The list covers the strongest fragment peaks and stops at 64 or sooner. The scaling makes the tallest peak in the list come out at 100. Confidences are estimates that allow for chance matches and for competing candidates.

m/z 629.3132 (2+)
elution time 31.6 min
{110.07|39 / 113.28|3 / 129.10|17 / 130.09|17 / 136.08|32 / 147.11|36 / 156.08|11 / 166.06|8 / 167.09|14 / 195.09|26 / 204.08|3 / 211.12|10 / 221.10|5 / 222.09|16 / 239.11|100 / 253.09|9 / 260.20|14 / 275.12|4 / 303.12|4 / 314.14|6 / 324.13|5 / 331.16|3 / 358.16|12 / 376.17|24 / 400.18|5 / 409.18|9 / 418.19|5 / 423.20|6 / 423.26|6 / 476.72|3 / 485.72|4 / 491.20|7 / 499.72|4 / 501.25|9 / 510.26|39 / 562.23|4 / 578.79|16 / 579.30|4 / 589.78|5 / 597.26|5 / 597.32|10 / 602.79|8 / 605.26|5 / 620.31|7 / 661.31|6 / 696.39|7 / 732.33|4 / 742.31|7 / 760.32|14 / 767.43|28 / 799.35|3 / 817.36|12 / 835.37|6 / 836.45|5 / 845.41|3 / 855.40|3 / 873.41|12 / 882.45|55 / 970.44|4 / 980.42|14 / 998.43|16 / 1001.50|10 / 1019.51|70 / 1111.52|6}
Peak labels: {"imm(H)": 110.07, "y1-H2O": 129.10, "y1-NH3": 130.09, "imm(Y)": 136.08, "y1": 147.11, "a2": 211.12, "b2-H2O": 221.10, "b2": 239.11, "int(HN[Deamidated])": 253.09, "y2": 260.20, "int(HH)": 275.12, "int(HN[Deamidated]A)": 324.13, "b6^2": 331.16, "b3-H2O": 358.16, "b3": 376.17, "b8-H2O^2": 409.18, "b8^2": 418.19, "int(HN[Deamidated]AV)": 423.20, "y3": 423.26, "b4": 491.20, "b9^2": 499.72, "y9-H2O^2": 501.25, "y9^2": 510.26, "b5": 562.23, "y10^2": 578.79, "y5": 597.32, "parent-H2O^2": 620.31, "b6": 661.31, "y6": 696.39, "y7": 767.43, "b8-H2O": 817.36, "b8": 835.37, "y8": 882.45, "a9": 970.44, "b9-H2O": 980.42, "b9": 998.43, "y9-H2O": 1001.50, "y9": 1019.51, "b10": 1111.52}
Leading candidate: THHN[Deamidated]AVSSYIK
Confidence: firm
PTMs: deamidation on N4 | Precursor error: -2.5 ppm | Order taken from the database: none

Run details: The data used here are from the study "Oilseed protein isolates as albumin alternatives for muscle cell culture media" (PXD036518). Sample conditions: organism: Glycine max; material: soybean protein isolate; extract: alkaline extraction, acid precipitation, soluble at pH 7.2, ultrafiltration 3 kDa. Protein digestion was performed with trypsin. Spectra were acquired by HCD fragmentation; the instrument was Orbitrap Exploris 480.